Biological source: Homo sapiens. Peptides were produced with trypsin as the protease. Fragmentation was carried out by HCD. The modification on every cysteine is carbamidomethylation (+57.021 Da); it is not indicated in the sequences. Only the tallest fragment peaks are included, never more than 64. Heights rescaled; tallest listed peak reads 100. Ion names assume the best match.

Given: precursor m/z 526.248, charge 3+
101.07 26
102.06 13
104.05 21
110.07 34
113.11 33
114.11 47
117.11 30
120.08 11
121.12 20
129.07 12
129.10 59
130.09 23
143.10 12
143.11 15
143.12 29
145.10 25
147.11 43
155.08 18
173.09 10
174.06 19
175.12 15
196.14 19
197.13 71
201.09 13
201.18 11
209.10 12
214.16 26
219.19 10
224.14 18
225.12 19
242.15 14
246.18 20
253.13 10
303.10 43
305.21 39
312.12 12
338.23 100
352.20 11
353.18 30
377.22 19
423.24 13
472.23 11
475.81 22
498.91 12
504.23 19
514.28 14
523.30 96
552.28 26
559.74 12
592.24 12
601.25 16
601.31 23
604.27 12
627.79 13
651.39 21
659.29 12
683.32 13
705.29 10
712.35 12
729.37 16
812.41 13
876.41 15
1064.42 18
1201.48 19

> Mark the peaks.
147.11 -> y1; 246.18 -> y2; 377.22 -> y3; 514.28 -> y4; 601.31 -> y5; 729.37 -> y6; 876.41 -> y7; 504.23 -> y8^2; 604.27 -> y10^2; 242.15 -> b2; 129.10 -> y1-H2O; 130.09 -> y1-NH3; 712.35 -> y6-NH3; 812.41 -> y7-CH4SO; 472.23 -> y8-CH4SO^2; 559.74 -> y9-H2O^2; 659.29 -> y11-H2O^2; 224.14 -> b2-H2O; 225.12 -> b2-NH3; 352.20 -> b3-H2O; 353.18 -> b3-NH3; 423.24 -> b4-H2O; 552.28 -> b5-H2O; 683.32 -> b6-H2O; 101.07 -> a1; 214.16 -> a2; 102.06 -> imm E; 104.05 -> imm M; 110.07 -> imm H

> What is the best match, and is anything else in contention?
QLQAEMM(ox)QSHMVK (high)

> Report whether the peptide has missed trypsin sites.
None were missed.

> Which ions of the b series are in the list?
b2.

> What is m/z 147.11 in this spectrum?
m/z 147.11 = y1; the last residue (K), charge 1+.